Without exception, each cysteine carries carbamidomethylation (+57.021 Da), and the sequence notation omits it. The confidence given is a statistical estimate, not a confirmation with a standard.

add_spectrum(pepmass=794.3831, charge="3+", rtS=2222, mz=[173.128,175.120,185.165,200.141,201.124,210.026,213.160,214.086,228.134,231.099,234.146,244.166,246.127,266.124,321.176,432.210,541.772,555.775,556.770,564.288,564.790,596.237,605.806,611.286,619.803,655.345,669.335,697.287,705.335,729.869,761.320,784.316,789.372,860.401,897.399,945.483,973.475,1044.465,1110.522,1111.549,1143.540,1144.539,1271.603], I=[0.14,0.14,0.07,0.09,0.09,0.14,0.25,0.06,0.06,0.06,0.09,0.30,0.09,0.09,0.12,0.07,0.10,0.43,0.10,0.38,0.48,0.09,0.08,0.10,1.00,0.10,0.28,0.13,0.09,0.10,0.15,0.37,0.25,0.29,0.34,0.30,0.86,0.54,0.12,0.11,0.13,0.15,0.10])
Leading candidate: CLDRSEVLHQVFISTCDSSK, probability 0.99
Modifications: only the fixed ones
Calculated monoisotopic mass: 2380.1151 Da
Share of listed intensity explained: 72%
Cleavages seen: 12 of 19
Source protein: N-acetylgalactosaminyltransferase 7 (Galnt7, Q80VA0)
Peak identities:
* 173.128 = internal IS-CO
* 185.165 = internal VL-CO
* 200.141 = internal QV-CO
* 201.124 = internal IS
* 213.160 = internal VL
* 228.134 = internal QV
* 234.146 = y2
* 246.127 = a2
* 266.124 = internal HQ
* 321.176 = y3
* 555.775 = b9++
* 596.237 = y5
* 611.286 = b10-NH3++
* 619.803 = b10++
* 669.335 = b11++
* 697.287 = y6
* 761.320 = b6
* 784.316 = y7
* 860.401 = b7
* 897.399 = y8
* 945.483 = a8
* 973.475 = b8
* 1044.465 = y9
* 1110.522 = b9
* 1143.540 = y10
* 1144.539 = y10 isotope
* 1271.603 = y11

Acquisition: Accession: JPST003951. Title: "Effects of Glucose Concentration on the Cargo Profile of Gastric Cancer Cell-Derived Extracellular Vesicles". The sample comes from Mus musculus. Recorded for this sample: strain: GAN-KP gastric cancer cells; material: extracellular vesicles from conditioned medium. Digestion of the proteins employed trypsin. Measured on Q Exactive.